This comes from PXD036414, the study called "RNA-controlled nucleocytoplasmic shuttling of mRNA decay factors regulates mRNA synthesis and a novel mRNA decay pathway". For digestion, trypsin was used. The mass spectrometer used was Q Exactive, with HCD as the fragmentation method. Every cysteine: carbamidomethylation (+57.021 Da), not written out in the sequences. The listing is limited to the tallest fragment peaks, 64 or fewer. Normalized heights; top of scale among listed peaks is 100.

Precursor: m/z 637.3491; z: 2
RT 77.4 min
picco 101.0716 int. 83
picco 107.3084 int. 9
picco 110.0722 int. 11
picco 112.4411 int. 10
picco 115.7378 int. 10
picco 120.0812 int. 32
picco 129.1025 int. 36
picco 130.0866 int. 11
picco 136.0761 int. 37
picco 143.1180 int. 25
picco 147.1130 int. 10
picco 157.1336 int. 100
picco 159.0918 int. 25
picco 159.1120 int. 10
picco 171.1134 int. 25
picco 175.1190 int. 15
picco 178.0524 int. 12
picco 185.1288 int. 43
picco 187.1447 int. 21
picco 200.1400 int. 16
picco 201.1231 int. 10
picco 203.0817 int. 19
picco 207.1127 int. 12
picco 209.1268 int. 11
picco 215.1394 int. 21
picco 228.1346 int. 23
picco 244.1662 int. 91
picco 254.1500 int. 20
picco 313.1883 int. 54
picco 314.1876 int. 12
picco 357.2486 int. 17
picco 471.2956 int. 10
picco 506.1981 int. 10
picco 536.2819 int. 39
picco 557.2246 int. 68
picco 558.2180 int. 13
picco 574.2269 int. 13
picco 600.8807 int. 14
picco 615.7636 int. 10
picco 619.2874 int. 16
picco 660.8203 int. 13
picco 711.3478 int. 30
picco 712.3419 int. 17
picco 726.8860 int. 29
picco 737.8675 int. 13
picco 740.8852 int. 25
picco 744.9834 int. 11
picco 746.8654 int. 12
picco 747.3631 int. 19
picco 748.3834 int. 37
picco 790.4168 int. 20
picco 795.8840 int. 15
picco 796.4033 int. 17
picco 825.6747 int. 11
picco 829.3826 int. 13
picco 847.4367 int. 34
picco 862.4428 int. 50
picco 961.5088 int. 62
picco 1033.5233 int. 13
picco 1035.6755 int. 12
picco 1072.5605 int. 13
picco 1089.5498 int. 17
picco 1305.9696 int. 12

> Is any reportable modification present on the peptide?
The answer is no.

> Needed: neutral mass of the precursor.
(m/z − 1.00728) × 2 = 1272.684 Da.

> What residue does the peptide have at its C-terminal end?
It is lysine (K).

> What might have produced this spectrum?
ALQVNNYNLPK
Reliability: firm

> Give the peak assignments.
ion	m/z
y1	147.1130
y2	244.1662
y3	357.2486
y4	471.2956
y7	862.4428
y8	961.5088
b2	185.1288
b3	313.1883
y1-H2O	129.1025
y1-NH3	130.0866
y9-NH3	1072.5605
a2	157.1336
internal-NNYN	506.1981
immonium Q	101.0716
immonium Y	136.0761

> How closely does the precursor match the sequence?
Compared with the calculated m/z (637.3486), the error amounts to +0.8 ppm.